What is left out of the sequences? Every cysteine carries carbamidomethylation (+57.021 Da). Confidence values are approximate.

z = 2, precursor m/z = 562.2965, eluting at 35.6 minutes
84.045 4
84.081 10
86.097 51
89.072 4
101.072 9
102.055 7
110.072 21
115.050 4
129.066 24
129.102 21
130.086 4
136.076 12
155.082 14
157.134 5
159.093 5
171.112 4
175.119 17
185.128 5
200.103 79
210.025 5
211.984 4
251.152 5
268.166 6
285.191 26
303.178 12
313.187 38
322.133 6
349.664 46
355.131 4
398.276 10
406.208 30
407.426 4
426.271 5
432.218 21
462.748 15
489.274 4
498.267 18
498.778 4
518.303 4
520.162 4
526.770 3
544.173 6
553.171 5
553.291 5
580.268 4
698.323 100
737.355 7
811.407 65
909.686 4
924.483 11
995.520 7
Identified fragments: 84.045 is imm E-H2O | 86.097 is imm L/I | 101.072 is a2 | 102.055 is imm E | 110.072 is imm H | 129.066 is b2 | 157.134 is int. AL-CO | 175.119 is y1 | 185.128 is int. AL | 200.103 is b3 | 251.152 is int. LH | 285.191 is a4 | 303.178 is y3 | 313.187 is b4 | 349.664 is y6++ | 398.276 is a5 | 406.208 is y7++ | 426.271 is b5 | 432.218 is y4 | 462.748 is y8++ | 498.267 is y9++ | 553.291 is p-H2O++ | 698.323 is y6 | 811.407 is y7 | 924.483 is y8 | 995.520 is y9
Interpretation: GAALLHEEGAR
Certainty: 99%
Modified residues: none; Molecular formula: C47H78N16O16; Calculated mass: 1122.5782 Da; Precursor error: +0.2 ppm; Bonds covered: 7 of 10; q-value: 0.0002; Measured neutral mass: 1122.578 Da

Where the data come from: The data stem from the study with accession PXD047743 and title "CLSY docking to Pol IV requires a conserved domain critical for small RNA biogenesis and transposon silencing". Sample: Arabidopsis thaliana. Proteins were subjected to digestion with trypsin. Spectrometer: Q Exactive.